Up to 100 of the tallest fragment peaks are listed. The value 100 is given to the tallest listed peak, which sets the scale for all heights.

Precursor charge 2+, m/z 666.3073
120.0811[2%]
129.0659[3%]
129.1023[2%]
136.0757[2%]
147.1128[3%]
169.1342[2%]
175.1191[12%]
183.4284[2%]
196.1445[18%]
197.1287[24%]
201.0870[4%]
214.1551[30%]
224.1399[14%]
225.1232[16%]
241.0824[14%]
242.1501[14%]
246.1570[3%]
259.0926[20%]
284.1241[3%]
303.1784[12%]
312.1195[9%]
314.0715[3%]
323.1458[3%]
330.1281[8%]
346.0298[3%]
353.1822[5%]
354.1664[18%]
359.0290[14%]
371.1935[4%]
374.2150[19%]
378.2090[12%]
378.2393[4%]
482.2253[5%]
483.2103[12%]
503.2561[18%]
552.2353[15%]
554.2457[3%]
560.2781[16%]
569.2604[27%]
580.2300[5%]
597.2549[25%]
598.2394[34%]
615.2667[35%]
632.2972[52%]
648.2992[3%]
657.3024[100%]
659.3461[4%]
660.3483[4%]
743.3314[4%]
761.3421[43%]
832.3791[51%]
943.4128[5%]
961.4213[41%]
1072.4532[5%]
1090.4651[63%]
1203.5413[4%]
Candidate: QLEEAEEEAQR, 0.99
Precursor mass error: -0.0 ppm; Share of listed intensity explained: 69%; Cleavages seen: 10 of 10; Protein's organism: Homo sapiens; Residues whose order the peaks leave open: none
Ions assigned: 175.1191: y(1), 201.0870: internal EA, 214.1551: a(2), 224.1399: b(2)-H2O, 225.1232: b(2)-NH3, 241.0824: internal EE-H2O, 242.1501: b(2), 259.0926: internal EE, 303.1784: y(2), 312.1195: internal EEA-H2O, 330.1281: internal EEA, 353.1822: b(3)-H2O, 354.1664: b(3)-NH3, 371.1935: b(3), 374.2150: y(3), 482.2253: b(4)-H2O, 483.2103: b(4)-NH3, 503.2561: y(4), 554.2457: b(5)-NH3, 632.2972: y(5), 657.3024: prec-H2O++, 743.3314: y(6)-H2O, 761.3421: y(6), 832.3791: y(7), 943.4128: y(8)-H2O, 961.4213: y(8), 1072.4532: y(9)-H2O, 1090.4651: y(9), 1203.5413: y(10)

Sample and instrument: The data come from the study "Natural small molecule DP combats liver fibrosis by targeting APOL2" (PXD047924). The sample was sourced from Homo sapiens. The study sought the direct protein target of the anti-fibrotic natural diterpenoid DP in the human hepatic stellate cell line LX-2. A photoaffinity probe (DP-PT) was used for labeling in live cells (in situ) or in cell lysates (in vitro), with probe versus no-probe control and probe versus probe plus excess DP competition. The sample: strain: LX-2; material: hepatic stellate cell lysate (in vitro labeling); comparison: 20 µM DP-PT probe versus 20 µM DP-PT probe plus 100 µM DP. Protease used: trypsin. The fragmentation method was HCD, and the measurements were made on Q Exactive.